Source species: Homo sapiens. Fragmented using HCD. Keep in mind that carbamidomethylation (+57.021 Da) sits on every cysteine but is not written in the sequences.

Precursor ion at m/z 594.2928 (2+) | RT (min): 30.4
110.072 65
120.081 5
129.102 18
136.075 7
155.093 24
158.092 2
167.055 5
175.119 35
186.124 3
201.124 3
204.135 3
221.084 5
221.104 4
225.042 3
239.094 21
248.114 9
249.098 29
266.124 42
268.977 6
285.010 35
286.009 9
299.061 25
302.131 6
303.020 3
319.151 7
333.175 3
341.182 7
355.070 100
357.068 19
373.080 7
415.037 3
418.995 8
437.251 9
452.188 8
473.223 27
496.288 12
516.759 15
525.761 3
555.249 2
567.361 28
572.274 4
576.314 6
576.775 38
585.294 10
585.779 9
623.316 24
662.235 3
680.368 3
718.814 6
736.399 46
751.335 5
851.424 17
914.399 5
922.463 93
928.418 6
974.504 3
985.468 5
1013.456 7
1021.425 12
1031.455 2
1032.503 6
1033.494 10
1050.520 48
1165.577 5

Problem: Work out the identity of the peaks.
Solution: imm. H = 110.072 | imm. Y = 136.075 | y1-NH3 = 158.092 | y1 = 175.119 | b2-H2O = 248.114 | b2-NH3 = 249.098 | b2 = 266.124 | b3-H2O = 319.151 | y3 = 437.251 | b4 = 452.188 | y9-H2O^2+ = 516.759 | y9^2+ = 525.761 | parent-H2O^2+ = 585.294 | parent-NH3^2+ = 585.779 | y5 = 623.316 | y6 = 736.399 | b7 = 751.335 | y7 = 851.424 | b8 = 914.399 | y8 = 922.463 | y9-H2O = 1032.503 | y9-NH3 = 1033.494 | y9 = 1050.520

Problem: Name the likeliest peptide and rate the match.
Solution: HQADIGEYVR
Confidence in the match: near certain
Not ruled out: none close

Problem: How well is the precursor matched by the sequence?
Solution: Theoretical m/z 594.2938; mass error -1.7 ppm.

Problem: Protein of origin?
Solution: 60S ribosome subunit biogenesis protein NIP7 homolog (NIP7, Q9Y221), residues 165 to 174.

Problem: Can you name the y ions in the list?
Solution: y1, y3, y5, y6, y7, y8 and y9.